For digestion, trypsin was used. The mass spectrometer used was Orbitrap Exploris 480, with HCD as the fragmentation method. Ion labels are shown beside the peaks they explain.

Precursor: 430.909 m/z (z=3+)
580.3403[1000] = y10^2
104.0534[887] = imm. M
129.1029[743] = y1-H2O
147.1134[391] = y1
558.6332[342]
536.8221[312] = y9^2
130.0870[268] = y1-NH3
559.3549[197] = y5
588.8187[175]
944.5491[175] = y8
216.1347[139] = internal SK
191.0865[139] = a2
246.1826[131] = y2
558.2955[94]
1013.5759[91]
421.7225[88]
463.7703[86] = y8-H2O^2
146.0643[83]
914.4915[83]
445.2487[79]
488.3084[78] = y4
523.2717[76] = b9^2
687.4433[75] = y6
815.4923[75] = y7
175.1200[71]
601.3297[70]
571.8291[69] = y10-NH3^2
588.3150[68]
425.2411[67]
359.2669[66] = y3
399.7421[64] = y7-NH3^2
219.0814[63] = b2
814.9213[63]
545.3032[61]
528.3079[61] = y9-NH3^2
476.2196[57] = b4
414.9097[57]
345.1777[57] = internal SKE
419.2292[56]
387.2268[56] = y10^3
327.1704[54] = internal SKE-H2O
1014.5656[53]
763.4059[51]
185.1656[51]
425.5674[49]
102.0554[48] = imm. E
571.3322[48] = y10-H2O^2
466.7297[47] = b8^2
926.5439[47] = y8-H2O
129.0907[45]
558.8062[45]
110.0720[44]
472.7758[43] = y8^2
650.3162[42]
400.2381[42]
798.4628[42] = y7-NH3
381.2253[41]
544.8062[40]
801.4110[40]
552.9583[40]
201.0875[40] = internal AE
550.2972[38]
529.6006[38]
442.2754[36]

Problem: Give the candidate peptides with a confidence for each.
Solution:
1. MSKEQKAELVK (prob. 0.99)